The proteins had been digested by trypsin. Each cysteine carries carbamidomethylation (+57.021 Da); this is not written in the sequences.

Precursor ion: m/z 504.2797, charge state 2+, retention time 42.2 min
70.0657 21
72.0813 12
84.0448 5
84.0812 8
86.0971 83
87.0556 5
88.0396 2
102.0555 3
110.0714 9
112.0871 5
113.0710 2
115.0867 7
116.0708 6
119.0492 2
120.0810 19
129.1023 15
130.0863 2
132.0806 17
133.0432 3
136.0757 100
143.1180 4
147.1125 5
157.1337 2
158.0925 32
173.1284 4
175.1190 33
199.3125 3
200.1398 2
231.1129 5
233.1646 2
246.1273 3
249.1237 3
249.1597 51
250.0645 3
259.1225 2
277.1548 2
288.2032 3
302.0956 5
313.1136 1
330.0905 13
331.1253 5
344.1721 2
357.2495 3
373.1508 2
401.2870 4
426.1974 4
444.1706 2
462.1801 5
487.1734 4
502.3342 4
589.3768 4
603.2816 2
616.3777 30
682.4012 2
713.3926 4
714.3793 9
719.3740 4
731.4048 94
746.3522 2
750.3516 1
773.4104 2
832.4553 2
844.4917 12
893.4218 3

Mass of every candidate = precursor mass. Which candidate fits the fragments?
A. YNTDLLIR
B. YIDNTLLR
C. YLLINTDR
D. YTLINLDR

Choice B, YIDNTLLR. Ion matches (b and y): 4 for A, 8 for B, 4 for C and 2 for D.

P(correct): 99%
Matched peaks: y1 (175.1190), y2 (288.2032), y3 (401.2870), y4 (502.3342), y5 (616.3777), y6 (731.4048), y7 (844.4917), b2 (277.1548), y1-17 (158.0925), y6-18 (713.3926), y6-17 (714.3793), a2 (249.1597), int DNT-18 (313.1136), int DNT (331.1253), imm. L/I (86.0971), imm. N (87.0556), imm. D (88.0396), imm. R-17 (112.0871), imm. Y (136.0757)